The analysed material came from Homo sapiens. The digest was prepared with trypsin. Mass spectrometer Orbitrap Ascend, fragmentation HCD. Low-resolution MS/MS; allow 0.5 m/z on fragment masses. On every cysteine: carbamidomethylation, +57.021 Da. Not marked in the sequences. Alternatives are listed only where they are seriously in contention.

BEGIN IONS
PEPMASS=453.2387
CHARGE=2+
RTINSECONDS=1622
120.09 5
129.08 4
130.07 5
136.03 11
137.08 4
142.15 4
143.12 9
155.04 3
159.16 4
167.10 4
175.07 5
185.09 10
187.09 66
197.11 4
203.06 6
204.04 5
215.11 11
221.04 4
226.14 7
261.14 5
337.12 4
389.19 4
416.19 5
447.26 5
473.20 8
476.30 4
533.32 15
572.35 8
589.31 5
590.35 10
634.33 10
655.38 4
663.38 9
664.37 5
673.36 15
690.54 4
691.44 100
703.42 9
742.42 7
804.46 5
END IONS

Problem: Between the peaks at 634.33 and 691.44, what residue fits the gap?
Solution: It works out to 57.11, which fits glycine (G) (residue mass 57.02).

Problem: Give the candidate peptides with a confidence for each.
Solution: TLGTGSFGR(+10.01) - 0.99

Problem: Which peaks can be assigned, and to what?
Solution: 691.44 (y7); 187.09 (a2); 533.32 (y5); 673.36 (y7-H2O); 215.11 (b2); 634.33 (y6); 185.09 (y1); 703.42 (b8-H2O); 664.37 (b7); 120.09 (imm. F); 804.46 (y8); 197.11 (b2-H2O); 389.19 (y3); 476.30 (y4); 167.10 (y1-H2O)

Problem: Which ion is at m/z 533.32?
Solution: The ion y5 accounts for m/z 533.32: the last 5 residues (GSFGR), charge 1+.

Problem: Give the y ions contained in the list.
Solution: y1, y3, y4, y5, y6, y7 and y8.

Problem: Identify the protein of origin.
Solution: cAMP-dependent protein kinase catalytic subunit alpha (PRKACA, P17612), residues 49 to 57 (shared; other genes: 1).

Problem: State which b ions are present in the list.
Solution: b2 and b7.